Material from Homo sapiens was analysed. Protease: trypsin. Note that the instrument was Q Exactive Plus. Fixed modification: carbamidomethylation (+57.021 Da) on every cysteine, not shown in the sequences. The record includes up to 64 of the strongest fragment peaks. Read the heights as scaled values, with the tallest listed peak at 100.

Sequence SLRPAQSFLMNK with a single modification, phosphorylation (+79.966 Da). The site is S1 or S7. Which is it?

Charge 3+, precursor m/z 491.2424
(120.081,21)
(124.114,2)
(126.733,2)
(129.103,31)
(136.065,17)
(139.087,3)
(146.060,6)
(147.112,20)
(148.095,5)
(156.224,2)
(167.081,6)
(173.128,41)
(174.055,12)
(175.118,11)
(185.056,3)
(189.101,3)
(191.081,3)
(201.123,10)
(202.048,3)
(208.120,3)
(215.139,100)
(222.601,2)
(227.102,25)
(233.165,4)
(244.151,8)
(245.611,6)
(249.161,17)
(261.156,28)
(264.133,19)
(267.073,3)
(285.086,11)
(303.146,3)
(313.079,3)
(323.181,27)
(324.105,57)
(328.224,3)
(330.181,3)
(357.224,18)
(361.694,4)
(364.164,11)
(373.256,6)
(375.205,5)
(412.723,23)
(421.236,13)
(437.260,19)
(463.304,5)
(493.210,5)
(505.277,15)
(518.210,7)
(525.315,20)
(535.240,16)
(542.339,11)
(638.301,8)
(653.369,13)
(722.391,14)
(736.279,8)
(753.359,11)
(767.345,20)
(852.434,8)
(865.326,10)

What is seen for b(3) at 357.224, b(5) at 525.315 and b(6) at 653.369 fits S7 and does not fit S1. site: S7 | peptide: SLRPAQS(ph)FLMNK.

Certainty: confident
What each peak is: 147.112: y(1), 261.156: y(2), 505.277: y(4), 201.123: b(2), 357.224: b(3), 525.315: b(5), 653.369: b(6), 129.103: y(1)-H2O, 722.391: b(7)-H3PO4, 361.694: b(7)-H3PO4 2+, 173.128: a(2), 120.081: Imm-F